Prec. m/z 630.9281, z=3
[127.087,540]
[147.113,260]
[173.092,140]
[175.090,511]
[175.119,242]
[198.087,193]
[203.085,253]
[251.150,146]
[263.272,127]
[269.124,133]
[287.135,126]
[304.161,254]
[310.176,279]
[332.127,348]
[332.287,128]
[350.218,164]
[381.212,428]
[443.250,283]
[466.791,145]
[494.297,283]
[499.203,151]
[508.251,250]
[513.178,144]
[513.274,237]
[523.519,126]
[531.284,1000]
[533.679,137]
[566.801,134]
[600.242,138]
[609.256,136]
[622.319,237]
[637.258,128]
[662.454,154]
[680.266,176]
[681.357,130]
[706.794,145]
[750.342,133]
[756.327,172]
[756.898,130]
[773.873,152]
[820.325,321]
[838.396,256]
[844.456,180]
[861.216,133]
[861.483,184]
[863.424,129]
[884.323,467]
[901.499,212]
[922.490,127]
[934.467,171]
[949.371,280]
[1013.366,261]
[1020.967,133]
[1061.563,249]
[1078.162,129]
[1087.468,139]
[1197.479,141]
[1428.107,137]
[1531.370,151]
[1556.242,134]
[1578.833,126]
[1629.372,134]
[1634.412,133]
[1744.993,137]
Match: AMEFAGSAIEGM[Oxidation]NM[Oxidation]DER (99%)
Chemical formula: C75H119N21O30S3
Precursor error: +1.6 ppm
Share of listed intensity explained: 26%
Protein match: Aconitase/3-isopropylmalate dehydratase large subunit alpha/beta/alpha domain-containing protein (CHLRE_01g004500v5, A8JG03)
Position in protein: 250-266
Order not shown by the fragments: A1-M2, A5-S7, A8-I9, G11-M12, N13-D15
Identified fragments:
175.090,a(2)
175.119,y(1)
203.085,b(2)
287.135,y(2)-NH3
304.161,y(2)
332.127,b(3)
680.266,y(5)
706.794,y(13)++
820.325,y(7)-CH4SO
884.323,y(7)
949.371,y(8)-CH4SO
1013.366,y(8)
1197.479,y(10)

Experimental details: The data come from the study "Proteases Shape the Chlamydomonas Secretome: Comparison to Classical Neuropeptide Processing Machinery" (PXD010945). The material is from Chlamydomonas reinhardtii. Sample conditions: material: soluble secretome of mating gametes; extract: SDS-PAGE gel slice, tryptic digest. Enzymatic digestion was performed using trypsin. The mass spectrometer was Orbitrap Fusion.